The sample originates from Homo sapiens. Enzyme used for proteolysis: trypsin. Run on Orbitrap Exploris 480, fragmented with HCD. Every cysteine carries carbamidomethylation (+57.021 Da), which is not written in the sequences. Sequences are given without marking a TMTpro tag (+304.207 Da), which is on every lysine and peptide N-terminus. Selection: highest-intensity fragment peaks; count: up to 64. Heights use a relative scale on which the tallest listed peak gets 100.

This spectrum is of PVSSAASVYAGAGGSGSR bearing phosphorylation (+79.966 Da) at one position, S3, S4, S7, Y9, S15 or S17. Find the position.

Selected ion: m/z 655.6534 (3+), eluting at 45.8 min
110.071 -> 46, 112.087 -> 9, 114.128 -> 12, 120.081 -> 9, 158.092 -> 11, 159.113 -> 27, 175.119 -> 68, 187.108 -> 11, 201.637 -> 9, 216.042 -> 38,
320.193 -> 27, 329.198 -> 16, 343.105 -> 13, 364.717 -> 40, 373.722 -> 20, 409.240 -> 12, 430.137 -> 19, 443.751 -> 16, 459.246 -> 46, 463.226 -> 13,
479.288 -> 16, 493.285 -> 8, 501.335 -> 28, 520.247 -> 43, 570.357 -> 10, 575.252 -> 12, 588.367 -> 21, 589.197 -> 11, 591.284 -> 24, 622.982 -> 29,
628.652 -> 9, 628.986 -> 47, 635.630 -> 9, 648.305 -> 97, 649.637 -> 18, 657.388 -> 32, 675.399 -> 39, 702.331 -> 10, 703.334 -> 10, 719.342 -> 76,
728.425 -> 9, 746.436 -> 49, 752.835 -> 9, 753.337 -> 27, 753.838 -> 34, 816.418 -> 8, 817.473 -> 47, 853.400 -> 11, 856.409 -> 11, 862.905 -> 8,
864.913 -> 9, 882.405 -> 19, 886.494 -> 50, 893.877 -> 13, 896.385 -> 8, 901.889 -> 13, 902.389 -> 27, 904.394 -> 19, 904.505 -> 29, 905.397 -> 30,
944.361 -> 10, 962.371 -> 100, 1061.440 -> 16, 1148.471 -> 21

The assignment to Y9 agrees with b7 at 904.505, y10 at 962.371 and y11 at 1061.440, while the assignment to S7 does not. When tested against b5 at 746.436, b6 at 817.473 and y10 at 962.371, the placement at Y9 holds and the placement at S4 does not. Ion evidence (b5 at 746.436, b6 at 817.473 and y10 at 962.371) fits Y9, not S3. Y9 is the modified position, so the peptide reads PVSSAASVY[+79.9663]AGAGGSGSR.

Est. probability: 0.98
Peak identities: 112.09 -> R-NH3 immonium, 158.09 -> y1-NH3, 159.11 -> VS-CO internal, 175.12 -> y1, 187.11 -> VS internal, 216.04 -> Y(ph) immonium, 343.11 -> VY[+79.9663] internal, 430.14 -> SVY[+79.9663] internal, 463.23 -> y5, 501.34 -> b2, 520.25 -> y6, 570.36 -> b3-H2O, 588.37 -> b3, 591.28 -> y7, 648.31 -> y8, 657.39 -> b4-H2O, 675.40 -> b4, 719.34 -> y9, 728.43 -> b5-H2O, 746.44 -> b5, 817.47 -> b6, 886.49 -> b7-H2O, 904.51 -> b7, 944.36 -> y10-H2O, 962.37 -> y10, 1061.44 -> y11, 1148.47 -> y12